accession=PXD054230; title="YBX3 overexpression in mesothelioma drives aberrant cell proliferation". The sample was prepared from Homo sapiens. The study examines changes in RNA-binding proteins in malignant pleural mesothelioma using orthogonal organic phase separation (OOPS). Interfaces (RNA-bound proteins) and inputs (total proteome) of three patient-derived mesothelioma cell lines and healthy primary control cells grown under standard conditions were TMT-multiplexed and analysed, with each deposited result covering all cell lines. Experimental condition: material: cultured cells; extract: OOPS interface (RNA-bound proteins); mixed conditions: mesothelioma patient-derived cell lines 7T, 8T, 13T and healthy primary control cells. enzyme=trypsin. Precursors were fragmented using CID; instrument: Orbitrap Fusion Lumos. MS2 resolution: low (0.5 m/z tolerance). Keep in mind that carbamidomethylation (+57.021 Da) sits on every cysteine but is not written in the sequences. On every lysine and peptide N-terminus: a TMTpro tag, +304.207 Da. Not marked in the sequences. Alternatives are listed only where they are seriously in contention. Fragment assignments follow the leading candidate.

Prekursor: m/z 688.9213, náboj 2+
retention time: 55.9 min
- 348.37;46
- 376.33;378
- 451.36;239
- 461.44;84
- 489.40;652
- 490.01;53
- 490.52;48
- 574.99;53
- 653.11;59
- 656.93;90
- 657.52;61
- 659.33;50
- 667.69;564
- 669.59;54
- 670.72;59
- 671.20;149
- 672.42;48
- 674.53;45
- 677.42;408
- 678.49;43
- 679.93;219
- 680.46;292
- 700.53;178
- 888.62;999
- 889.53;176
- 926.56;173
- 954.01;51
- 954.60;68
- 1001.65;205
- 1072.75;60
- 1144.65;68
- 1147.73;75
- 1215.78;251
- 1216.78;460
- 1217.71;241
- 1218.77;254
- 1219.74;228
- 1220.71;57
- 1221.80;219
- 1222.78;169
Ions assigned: 451.36 (y1 +K), 677.42 (y3 +PE), 888.62 (y5 +PN), 1001.65 (y6 +L), 376.33 (b1 +A), 489.40 (b2 +L), 700.53 (b4 +PN), 926.56 (b6 +PE), 348.37 (a1), 461.44 (a2), 679.93 (parent-H2O++), 678.49 (y3 iso1), 889.53 (y5 iso1)
Assignment: ALPNPEK (0.95)
Mods: only the fixed ones
Precursor error: -2.9 ppm
Bonds covered: 4 of 6
Precursor neutral mass: 1375.828 Da
Residues the ladder does not order: P3-N4, P5-E6